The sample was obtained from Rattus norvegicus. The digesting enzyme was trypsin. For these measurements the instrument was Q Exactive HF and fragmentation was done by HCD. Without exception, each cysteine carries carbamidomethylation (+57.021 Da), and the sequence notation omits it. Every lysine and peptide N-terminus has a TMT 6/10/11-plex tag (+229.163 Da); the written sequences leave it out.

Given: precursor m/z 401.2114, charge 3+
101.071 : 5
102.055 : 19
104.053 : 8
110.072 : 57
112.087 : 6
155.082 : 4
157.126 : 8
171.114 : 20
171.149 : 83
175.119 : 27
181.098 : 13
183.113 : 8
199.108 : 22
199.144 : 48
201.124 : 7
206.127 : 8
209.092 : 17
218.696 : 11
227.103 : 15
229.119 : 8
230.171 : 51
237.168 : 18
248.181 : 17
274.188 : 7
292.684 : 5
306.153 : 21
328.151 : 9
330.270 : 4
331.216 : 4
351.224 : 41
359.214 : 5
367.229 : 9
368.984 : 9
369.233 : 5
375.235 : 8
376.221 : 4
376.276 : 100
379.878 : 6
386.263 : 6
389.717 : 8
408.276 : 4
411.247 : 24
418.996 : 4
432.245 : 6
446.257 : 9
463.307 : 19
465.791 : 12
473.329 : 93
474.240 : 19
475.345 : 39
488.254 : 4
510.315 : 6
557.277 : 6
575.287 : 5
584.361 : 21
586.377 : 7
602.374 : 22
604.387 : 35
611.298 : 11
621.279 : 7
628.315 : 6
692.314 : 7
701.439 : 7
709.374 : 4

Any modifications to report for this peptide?
Yep: oxidation on M3.

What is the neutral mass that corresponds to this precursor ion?
By the relation M = (m/z − 1.00728) × 3, M is 1200.612 Da.

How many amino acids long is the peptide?
Length: 8 residues.

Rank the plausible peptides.
EDM[Oxidation]AVHVR
Estimated confidence: confident

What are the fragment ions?
y1+ at 175.119 | y2+ at 274.188 | y3+ at 411.247 | y3++ at 206.127 | y4+ at 510.315 | b1+ at 359.214 | b2+ at 474.240 | b3+ at 621.279 | b4+ at 692.314 | b3-CH4SO+ at 557.277 | b4-CH4SO+ at 628.315 | a1+ at 331.216 | precursor-CH4SO+++ at 379.878 | immonium E at 102.055 | immonium M at 104.053 | immonium H at 110.072 | immonium R-NH3 at 112.087 | tag ion at 230.171

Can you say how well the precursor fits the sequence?
The error is 0.0 ppm, given a calculated m/z of 401.2114.